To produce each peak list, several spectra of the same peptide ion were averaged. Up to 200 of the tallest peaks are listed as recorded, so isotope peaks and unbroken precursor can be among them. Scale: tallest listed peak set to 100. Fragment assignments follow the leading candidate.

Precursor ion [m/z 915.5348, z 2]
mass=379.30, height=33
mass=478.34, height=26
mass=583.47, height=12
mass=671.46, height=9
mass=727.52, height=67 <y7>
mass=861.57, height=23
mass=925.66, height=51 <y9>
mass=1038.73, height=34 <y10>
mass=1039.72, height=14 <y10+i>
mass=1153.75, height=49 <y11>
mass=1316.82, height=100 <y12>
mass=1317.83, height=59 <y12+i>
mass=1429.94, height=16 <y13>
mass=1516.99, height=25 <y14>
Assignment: ITVSIYDLVVGDVVPLK (confidence 90%)
Chemical formula: C86H144N18O25
Monoisotopic mass: 1829.0550 Da
Bonds covered: 7 of 16
Order not fixed by the main ion series: I1-V3, G11-K17

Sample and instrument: organism=Zea mays. Tandem mass spectra were obtained by HCD. Fragments were measured at unit resolution, so match them within 0.5 m/z.